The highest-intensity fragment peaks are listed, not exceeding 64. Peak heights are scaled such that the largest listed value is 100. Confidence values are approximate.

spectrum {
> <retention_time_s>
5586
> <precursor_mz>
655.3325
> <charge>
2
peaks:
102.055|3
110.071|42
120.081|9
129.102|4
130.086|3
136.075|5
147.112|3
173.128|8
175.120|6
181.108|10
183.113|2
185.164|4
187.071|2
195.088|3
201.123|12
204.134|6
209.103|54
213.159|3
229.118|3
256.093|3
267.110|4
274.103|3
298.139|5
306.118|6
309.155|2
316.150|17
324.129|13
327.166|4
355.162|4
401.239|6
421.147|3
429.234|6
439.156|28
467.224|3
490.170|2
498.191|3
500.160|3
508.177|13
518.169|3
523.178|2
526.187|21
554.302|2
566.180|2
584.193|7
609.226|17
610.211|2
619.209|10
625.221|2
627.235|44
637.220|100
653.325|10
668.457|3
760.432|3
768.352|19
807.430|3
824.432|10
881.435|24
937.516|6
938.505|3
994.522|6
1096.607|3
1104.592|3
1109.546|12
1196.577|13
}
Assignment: ISDILDSVYER, very strong
Elemental formula: C57H92N14O21
Monoisotopic mass: 1308.6561 Da
Precursor error: -4.3 ppm
Bonds covered: 8 of 10
Observed mass: 1308.650 Da
Order not shown by the fragments: S7-V8, Y9-E10
Peak annotations:
- 175.120: y1
- 467.224: y3
- 653.325: y5
- 327.166: y5++
- 768.352: y6
- 881.435: y7
- 994.522: y8
- 1109.546: y9
- 1196.577: y10
- 201.123: b2
- 316.150: b3
- 429.234: b4
- 183.113: b2-H2O
- 298.139: b3-H2O
- 173.128: a2
- 401.239: a4
- 102.055: immonium E
- 136.075: immonium Y

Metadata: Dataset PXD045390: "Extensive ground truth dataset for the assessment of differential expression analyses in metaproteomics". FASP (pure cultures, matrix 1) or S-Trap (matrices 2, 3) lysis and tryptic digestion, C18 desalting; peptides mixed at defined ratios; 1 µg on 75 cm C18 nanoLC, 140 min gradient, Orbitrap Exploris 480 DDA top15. Digestion: trypsin. Instrument: Orbitrap Exploris 480; fragmentation: HCD.